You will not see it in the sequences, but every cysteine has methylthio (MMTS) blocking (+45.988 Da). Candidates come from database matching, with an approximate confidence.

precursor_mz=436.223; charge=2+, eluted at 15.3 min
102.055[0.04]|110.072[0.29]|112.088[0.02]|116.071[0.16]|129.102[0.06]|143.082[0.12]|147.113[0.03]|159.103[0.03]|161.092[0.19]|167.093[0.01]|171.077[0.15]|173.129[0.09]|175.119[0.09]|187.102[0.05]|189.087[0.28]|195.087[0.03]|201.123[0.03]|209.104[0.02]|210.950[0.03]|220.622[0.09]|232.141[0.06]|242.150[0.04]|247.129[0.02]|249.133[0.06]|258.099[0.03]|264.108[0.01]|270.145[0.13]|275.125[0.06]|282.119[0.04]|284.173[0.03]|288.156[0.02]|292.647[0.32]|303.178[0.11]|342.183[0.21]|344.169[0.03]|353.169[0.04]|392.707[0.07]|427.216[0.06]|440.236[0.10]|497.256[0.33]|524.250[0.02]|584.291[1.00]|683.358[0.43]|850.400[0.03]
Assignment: STVSGHAGR, high
Modified residues: none
Bond coverage: 8 of 8
Precursor neutral mass: 870.431 Da
Order not fixed by the main ion series: none
Fragment annotation: 584.29 -> y6+, 683.36 -> y7+, 497.26 -> y5+, 292.65 -> y6++, 110.07 -> imm(H), 189.09 -> b2+, 342.18 -> y7++, 161.09 -> a2+, 171.08 -> b2-H2O+, 270.15 -> b3-H2O+, 303.18 -> y3+, 440.24 -> y4+, 220.62 -> y4++, 173.13 -> int. TV-CO, 175.12 -> y1+, 392.71 -> y8++, 249.13 -> y5++, 427.22 -> precursor-H2O++, 232.14 -> y2+, 282.12 -> int. SGH, 195.09 -> int. GH, 201.12 -> int. TV, 288.16 -> b3+, 209.10 -> int. HA, 112.09 -> imm(R-NH3), 264.11 -> int. SGH-H2O, 167.09 -> int. GH-CO

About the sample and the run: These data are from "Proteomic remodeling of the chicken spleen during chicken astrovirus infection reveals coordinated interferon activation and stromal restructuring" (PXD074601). This one is from Gallus gallus. The sample: strain: specific-pathogen-free White Leghorn; material: spleen; time: 4 days post-infection. Digestion of the proteins employed trypsin. The peptides were measured on Q Exactive.